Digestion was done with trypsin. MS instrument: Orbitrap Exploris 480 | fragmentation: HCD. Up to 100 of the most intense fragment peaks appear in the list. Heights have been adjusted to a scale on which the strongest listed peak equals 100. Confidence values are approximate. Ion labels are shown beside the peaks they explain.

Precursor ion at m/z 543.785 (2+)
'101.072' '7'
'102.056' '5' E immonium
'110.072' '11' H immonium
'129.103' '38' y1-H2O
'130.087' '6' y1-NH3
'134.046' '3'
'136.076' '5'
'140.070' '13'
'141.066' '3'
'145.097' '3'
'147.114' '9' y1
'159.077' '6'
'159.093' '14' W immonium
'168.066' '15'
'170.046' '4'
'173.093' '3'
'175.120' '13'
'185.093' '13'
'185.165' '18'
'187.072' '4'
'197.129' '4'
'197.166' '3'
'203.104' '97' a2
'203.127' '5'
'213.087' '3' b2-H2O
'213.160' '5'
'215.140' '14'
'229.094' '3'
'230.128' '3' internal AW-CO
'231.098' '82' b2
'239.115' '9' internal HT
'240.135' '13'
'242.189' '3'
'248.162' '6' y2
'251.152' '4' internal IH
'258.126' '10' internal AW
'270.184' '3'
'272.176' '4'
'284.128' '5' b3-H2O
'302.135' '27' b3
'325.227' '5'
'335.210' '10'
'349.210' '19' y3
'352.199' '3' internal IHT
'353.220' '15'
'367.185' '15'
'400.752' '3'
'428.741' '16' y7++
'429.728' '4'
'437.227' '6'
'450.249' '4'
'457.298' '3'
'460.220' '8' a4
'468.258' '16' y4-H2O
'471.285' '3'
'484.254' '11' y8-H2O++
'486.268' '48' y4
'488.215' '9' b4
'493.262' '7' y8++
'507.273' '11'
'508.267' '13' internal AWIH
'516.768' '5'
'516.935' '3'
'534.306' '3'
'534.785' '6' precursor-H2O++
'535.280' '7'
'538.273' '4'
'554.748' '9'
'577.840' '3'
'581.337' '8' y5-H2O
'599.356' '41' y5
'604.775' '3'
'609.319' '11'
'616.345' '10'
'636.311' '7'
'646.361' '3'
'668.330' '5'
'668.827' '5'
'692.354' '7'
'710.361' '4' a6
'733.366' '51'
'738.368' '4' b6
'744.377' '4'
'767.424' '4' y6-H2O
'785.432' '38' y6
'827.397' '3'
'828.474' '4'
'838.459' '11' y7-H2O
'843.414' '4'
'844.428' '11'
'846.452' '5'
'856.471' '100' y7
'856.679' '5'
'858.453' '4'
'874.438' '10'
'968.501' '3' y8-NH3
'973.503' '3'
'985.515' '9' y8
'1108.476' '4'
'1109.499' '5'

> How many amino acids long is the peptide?
Its length is 9 residues.

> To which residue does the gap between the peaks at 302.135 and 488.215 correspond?
Delta = 186.080; match: tryptophan (W) (residue mass 186.079).

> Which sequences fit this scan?
1. TEAWIHTTK	0.99

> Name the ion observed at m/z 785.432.
You are looking at y6 at m/z 785.432, which corresponds to the last 6 residues (WIHTTK), charge 1+.

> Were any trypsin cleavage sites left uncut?
Zero missed sites.

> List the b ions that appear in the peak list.
b2, b3, b4 and b6.